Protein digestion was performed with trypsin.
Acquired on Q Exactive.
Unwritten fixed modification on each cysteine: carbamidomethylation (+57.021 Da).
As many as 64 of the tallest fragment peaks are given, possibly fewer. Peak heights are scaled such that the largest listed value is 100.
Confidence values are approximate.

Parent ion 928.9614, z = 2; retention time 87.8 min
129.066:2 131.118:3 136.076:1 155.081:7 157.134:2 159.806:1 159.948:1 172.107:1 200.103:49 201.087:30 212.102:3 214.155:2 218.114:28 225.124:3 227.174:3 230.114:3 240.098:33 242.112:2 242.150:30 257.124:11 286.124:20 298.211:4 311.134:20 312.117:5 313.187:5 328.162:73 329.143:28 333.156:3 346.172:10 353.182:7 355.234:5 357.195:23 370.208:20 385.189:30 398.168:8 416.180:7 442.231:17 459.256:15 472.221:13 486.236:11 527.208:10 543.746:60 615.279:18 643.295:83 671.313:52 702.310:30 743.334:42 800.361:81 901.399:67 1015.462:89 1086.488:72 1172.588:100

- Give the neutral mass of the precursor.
  A neutral mass of 1855.908 Da follows from (m/z − 1.00728) × 2.

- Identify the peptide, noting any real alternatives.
  - GPMVSAQESQAQAILQQA (confidence 99%)

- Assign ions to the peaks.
  155.081 [b2]; 200.103 [y2-H2O]; 201.087 [y2-NH3]; 218.114 [y2]; 286.124 [b3]; 298.211 [internal-AIL]; 313.187 [internal-QAI]; 328.162 [y3-H2O]; 329.143 [y3-NH3]; 346.172 [y3]; 355.234 [internal-ILQ]; 357.195 [a4]; 370.208 [internal-LQQ]; 385.189 [b4]; 416.180 [internal-SAQE]; 442.231 [y4-NH3]; 459.256 [y4]; 472.221 [b5]; 486.236 [internal-PMVSA]; 671.313 [b7]; 800.361 [b8]; 1086.488 [b11]

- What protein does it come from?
  Collagen alpha-1(V) chain (COL5A1, P20908), residues 536 to 553.